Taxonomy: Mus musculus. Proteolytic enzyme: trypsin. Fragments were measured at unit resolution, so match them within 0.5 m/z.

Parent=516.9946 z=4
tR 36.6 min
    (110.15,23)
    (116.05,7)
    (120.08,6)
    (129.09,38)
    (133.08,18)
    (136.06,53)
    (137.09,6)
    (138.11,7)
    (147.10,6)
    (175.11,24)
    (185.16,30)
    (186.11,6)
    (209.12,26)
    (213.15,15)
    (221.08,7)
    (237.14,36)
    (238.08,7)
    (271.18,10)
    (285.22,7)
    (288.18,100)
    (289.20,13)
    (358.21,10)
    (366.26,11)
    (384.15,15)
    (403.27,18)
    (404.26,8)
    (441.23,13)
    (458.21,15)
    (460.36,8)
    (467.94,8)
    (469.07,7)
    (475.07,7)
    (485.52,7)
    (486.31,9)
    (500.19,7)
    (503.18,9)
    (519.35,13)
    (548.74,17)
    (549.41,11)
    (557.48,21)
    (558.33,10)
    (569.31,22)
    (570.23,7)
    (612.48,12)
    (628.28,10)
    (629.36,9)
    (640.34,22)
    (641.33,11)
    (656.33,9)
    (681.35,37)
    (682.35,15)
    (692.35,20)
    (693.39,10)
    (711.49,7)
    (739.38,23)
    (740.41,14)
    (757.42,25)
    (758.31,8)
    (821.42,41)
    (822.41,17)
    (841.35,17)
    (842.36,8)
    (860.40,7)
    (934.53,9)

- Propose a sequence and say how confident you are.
  HVFGQAVKNDQC[Carbamidomethyl]YDDIR (99%)

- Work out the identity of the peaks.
  120.08 → imm F
136.06 → imm Y
175.11 → y1
209.12 → a2
221.08 → b4 2+
237.14 → b2
271.18 → y2-NH3
285.22 → b5 2+
288.18 → y2
366.26 → b3-H2O or b10 3+
384.15 → b3
403.27 → y3
441.23 → b4
548.74 → b10 2+
569.31 → b5
570.23 → b5 13C
640.34 → b6
641.33 → b6 13C
681.35 → y5
682.35 → y5 13C
711.49 → a7
739.38 → b7
740.41 → b7 13C
841.35 → y6
842.36 → y6 13C

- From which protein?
  Coronin-1C (Coro1c, Q9WUM4), residues 12 to 28.